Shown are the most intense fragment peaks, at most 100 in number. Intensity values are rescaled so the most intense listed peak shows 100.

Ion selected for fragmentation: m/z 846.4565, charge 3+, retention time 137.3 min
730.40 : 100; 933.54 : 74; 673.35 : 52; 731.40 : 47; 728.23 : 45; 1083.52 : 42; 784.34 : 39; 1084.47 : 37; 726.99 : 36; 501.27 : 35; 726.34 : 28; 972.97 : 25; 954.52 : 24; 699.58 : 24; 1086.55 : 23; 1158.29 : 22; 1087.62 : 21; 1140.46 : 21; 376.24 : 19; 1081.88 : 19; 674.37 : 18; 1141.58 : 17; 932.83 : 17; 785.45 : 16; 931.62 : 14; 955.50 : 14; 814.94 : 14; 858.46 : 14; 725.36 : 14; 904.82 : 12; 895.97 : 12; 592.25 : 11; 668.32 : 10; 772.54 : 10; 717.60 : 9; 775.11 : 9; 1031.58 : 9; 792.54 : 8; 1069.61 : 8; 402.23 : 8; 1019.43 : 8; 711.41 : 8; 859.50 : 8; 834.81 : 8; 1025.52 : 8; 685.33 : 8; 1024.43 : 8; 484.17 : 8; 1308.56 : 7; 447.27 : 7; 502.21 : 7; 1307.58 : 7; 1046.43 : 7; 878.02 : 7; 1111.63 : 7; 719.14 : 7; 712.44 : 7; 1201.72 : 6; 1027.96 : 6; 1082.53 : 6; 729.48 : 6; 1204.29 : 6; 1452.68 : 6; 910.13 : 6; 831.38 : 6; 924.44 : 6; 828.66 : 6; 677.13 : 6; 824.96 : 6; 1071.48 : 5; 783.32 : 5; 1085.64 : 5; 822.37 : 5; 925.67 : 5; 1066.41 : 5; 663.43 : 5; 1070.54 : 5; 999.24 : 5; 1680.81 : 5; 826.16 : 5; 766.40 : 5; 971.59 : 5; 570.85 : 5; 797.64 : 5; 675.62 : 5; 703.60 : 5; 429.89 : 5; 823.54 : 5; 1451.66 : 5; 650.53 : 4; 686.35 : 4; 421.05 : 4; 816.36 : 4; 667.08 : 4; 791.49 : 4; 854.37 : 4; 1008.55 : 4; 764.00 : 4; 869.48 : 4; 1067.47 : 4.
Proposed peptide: [TMT6plex]-GDVPSVGLEGPDVDLQGPEAK[TMT6plex]
Probability correct: 99%
Modifications: a TMT 6/10/11-plex tag on the N-terminus and a TMT 6/10/11-plex tag on K21
Molecular formula: C105[13C]8H183N25[15N]2O38
Theoretical neutral mass: 2536.3426 Da
Precursor error: +2.0 ppm
Share of listed intensity explained: 57%
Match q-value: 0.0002
Organism: Homo sapiens
Precursor neutral mass: 2536.348 Da
Residues the ladder does not order: G1-D2, P4-S5, V6-L8, P11-V13, P18-E19
Peak labels: 376.24: y1; 402.23: b2; 447.27: y2; 501.27: b3; 502.21: b3 iso1; 570.85: b10 2+; 673.35: y4; 674.37: y4 iso1; 685.33: b5; 686.35: b5 iso1; 699.58: y11 2+; 717.60: b13-H2O 2+; 726.34: b13 2+; 728.23: y12 2+; 730.40: y5; 731.40: y5 iso1; 766.40: b6-H2O; 775.11: b14-H2O 2+; 784.34: b6 or b14 2+; 792.54: y13 2+; 831.38: b15-H2O 2+; 858.46: y6; 859.50: y6 iso1; 904.82: b16 2+; 932.83: b17 2+; 954.52: b8; 955.50: b8 iso1; 971.59: y7; 972.97: b18-H2O 2+ or b18-NH3 2+; 1019.43: y18 2+; 1069.61: y8-NH3; 1070.54: y8-NH3 iso1; 1081.88: b20 2+; 1083.52: b9; 1086.55: y8; 1140.46: b10; 1141.58: b10 iso1; 1451.66: b13

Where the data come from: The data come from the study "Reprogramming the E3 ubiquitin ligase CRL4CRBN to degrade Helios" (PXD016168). The sample derives from Homo sapiens. Sample conditions: run type: fraction series; strain: Jurkat; material: cells; health: T-cell acute lymphoblastic leukemia cell line; time: 4 hours; tmt channels: vehicle (DMSO) x3, ALV1 1 µM, ALV2 1 µM; fraction: 1. For digestion, trypsin was used. The instrument was Orbitrap Fusion Lumos, and the fragmentation method was CID. Fragment masses are of low resolution, good to about 0.5 m/z.